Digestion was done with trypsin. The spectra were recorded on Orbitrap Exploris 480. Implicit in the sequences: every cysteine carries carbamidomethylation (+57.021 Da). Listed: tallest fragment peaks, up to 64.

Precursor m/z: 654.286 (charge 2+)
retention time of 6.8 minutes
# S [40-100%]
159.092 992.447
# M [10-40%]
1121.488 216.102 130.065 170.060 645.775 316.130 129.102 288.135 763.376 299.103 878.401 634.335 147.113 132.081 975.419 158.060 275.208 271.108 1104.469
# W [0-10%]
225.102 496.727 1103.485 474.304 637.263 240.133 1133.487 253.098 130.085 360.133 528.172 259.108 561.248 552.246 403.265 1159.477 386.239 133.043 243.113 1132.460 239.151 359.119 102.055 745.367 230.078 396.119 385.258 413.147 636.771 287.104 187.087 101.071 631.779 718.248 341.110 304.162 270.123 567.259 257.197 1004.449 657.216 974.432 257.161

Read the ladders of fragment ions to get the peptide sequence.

A precursor at m/z 654.286 with charge 2+ means a neutral mass of 1306.557 Da.

y series (read from the C-terminus; start 19.018, water plus a proton):
y1 147.113: +128.095 = K
y2 275.208: +128.095 = K
y3 403.265: +128.057 = Q
y4 474.304: +71.039 = A
y5 634.335: +160.031 = C(+57.02)
y6 763.376: +129.041 = E
y7 878.401: +115.025 = D
y8 992.447: +114.046 = N
y9 1121.488: +129.041 = E
Final y -> MH+: 186.08 = W

The sequence assigned to this spectrum is WENDECAQKK, and its computed mass is 1306.561 Da.

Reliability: 99%
Matched peaks: 147.113 y1 | 275.208 y2 | 403.265 y3 | 474.304 y4 | 634.335 y5 | 763.376 y6 | 878.401 y7 | 992.447 y8 | 496.727 y8^2+ | 1121.488 y9 | 561.248 y9^2+ | 316.130 b2 | 129.102 y1-H2O | 130.085 y1-NH3 | 257.197 y2-H2O | 385.258 y3-H2O | 386.239 y3-NH3 | 745.367 y6-H2O | 974.432 y8-H2O | 975.419 y8-NH3 | 1103.485 y9-H2O | 1104.469 y9-NH3 | 552.246 y9-H2O^2+ | 413.147 b3-NH3 | 528.172 b4-NH3 | 657.216 b5-NH3 | 288.135 a2 | 645.775 precursor-NH3^2+ | 230.078 int ND | 257.161 int QK | 341.110 int END-H2O | 359.119 int END | 360.133 int CAQ | 101.071 Imm-Q | 102.055 Imm-E | 133.043 Imm-C(cam) | 159.092 Imm-W